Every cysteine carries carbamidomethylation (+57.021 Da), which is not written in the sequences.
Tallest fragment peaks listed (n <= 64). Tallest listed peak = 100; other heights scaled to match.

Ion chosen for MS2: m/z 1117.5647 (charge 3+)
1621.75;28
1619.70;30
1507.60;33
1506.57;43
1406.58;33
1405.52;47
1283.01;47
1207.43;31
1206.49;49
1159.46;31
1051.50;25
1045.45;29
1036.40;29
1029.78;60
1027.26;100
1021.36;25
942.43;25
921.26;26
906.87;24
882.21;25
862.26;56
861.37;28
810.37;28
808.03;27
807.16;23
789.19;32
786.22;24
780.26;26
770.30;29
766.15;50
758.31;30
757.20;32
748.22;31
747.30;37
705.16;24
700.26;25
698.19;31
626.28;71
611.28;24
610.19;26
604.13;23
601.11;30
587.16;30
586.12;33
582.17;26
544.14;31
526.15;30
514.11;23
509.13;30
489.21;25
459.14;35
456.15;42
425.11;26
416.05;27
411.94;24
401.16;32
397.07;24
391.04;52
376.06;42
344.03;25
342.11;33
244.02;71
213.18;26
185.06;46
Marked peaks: a2 185.06, b2 213.18, y3 397.07, b4 456.15, y6 626.28, y7 757.20, y15 2+ 810.37, y17-NH3 2+ or y17-H2O 2+ 906.87, y9 1021.36, y11 1206.49, y11 isotope 1207.43, y13 1405.52, y13 isotope 1406.58, y14 1506.57, y14 isotope 1507.60, y15 1619.70
Candidates:
#1 IVQDFITADQFENPILTAQGQTYMGTAIHK [90%]
Molecular formula: C150H232N38O47S
Calculated mass: 3349.6653 Da
Precursor error: +2.1 ppm
Intensity explained: 27%
Protein: von Willebrand factor, type A (Tery_2368, Q112I6)
Residues: 71-100
Protein's organism: Trichodesmium erythraeum

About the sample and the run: The biological source of the sample is Trichodesmium erythraeum IMS101. Sample details: strain: IMS101. Digestion protease: trypsin. The experiment used Orbitrap Fusion as its mass spectrometer. Fragment masses are of low resolution, good to about 0.5 m/z.